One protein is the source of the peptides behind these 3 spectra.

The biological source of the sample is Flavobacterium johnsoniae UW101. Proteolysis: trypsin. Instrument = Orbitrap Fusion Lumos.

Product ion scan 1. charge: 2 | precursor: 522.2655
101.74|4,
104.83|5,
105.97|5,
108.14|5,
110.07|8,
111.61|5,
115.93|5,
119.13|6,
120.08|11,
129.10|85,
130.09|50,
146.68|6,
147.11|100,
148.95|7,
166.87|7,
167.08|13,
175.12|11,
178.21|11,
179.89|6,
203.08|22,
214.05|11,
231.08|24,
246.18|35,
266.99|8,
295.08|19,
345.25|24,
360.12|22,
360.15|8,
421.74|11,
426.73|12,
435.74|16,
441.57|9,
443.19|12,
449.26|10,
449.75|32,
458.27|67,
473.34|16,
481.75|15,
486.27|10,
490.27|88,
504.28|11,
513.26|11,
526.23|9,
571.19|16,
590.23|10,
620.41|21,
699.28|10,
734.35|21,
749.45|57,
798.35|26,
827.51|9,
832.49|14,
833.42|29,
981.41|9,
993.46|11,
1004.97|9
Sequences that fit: {"M[+15.9949]M[+15.9949]EFKVVK": "99%"}
Matched peaks: [(120.08, "imm(F)"), (129.10, "y1-H2O"), (130.09, "y1-NH3"), (147.11, "y1"), (231.08, "b2-CH4SO"), (246.18, "y2"), (295.08, "b2"), (345.25, "y3"), (360.12, "b3-CH4SO"), (473.34, "y4"), (490.27, "precursor-CH4SO²⁺"), (504.28, "int. EFKV"), (513.26, "precursor-H2O²⁺"), (571.19, "b4"), (620.41, "y5"), (699.28, "b5"), (734.35, "b6-CH4SO"), (749.45, "y6"), (798.35, "b6"), (832.49, "y7-CH4SO"), (833.42, "b7-CH4SO")]

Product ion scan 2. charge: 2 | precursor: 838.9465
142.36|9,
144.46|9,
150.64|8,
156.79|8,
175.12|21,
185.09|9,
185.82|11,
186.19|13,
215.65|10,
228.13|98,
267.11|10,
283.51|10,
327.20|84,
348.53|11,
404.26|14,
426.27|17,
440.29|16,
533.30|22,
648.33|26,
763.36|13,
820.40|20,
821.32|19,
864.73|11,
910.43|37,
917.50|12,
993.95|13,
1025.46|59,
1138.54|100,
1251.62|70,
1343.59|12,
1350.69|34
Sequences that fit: {"LNVVILDFDDEKTR": "99%"}
Matched peaks: [(175.12, "y1"), (228.13, "b2"), (327.20, "b3"), (404.26, "y3"), (426.27, "b4"), (533.30, "y4"), (648.33, "y5"), (763.36, "y6"), (910.43, "y7"), (1025.46, "y8"), (1138.54, "y9"), (1251.62, "y10"), (1350.69, "y11")]

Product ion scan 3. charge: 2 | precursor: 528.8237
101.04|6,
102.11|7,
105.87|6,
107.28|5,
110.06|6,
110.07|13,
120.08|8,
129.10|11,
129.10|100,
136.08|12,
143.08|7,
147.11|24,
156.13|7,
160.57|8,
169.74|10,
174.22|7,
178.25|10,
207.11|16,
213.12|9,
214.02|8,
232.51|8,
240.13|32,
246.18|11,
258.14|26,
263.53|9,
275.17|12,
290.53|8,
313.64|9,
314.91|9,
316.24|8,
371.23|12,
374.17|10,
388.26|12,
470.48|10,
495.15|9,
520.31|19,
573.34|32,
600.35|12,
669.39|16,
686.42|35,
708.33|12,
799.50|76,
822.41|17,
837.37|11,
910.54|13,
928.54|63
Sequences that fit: {"KEIIGQLQK": "99%"}
Matched peaks: [(129.10, "y1-H2O"), (147.11, "y1"), (240.13, "b2-H2O"), (258.14, "b2"), (275.17, "y2"), (371.23, "b3"), (388.26, "y3"), (520.31, "precursor-NH3²⁺"), (573.34, "y5"), (669.39, "b6"), (686.42, "y6"), (799.50, "y7"), (910.54, "b8"), (928.54, "y8")]

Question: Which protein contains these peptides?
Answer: 30S ribosomal protein S1 (rpsA, A5FG81).

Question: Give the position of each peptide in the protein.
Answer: MMEFKVVK (176-183), KEIIGQLQK (208-216), LNVVILDFDDEKTR (266-279).

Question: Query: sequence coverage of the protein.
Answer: Coverage: 31 of 591 residues, 5%.